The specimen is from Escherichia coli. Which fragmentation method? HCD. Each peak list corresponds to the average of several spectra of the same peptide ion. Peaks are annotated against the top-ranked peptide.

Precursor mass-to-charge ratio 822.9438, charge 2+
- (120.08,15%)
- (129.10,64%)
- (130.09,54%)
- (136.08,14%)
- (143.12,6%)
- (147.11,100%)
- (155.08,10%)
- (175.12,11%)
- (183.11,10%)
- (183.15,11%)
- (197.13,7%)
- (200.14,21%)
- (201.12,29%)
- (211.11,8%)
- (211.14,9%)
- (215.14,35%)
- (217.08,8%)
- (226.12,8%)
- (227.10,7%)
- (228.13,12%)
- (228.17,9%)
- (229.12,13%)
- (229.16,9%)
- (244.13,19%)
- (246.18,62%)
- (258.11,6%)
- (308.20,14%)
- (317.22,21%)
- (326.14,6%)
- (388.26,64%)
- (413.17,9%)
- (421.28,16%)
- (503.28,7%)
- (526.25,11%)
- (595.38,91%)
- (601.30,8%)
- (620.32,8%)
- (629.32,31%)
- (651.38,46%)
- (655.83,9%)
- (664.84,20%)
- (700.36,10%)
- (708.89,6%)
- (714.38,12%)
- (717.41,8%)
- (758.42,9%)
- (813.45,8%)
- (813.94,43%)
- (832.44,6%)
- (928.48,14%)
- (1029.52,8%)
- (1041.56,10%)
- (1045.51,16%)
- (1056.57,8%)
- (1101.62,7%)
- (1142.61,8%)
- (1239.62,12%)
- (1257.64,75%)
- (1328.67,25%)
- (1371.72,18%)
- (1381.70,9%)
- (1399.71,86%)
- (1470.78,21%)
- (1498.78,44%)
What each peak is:
mz,ion
129.10,y1-H2O
130.09,y1-NH3
147.11,y1
197.13,int(LT-H2O)
201.12,a2
211.11,b2-H2O
215.14,int(LT)
217.08,int(TD)
228.17,y2-H2O
229.12,b2
229.16,y2-NH3
246.18,y2
258.11,int(DAA)
317.22,y3
326.14,b3-H2O
388.26,y4
413.17,b4-H2O
503.28,y5
526.25,b5-H2O
620.32,b11-H2O++
629.32,b11++
651.38,y12++
655.83,b12-H2O++
664.84,b12++
700.36,b13++
708.89,y13++
717.41,y7
758.42,y14++
813.45,b7
813.94,precursor-H2O++
832.44,y8
928.48,b8
1041.56,b9
1142.61,b10
1239.62,b11-H2O
1257.64,b11
1328.67,b12
1371.72,a13
1381.70,b13-H2O
1399.71,b13
1470.78,a14
1498.78,b14
Assignment: EVDSIIRDLTDAAVK, 0.99
Formula: C70H121N19O26
Explained intensity: 76%
Backbone bonds with an ion: 11 of 14
Species: Escherichia coli
Order not shown by the fragments: S4-R7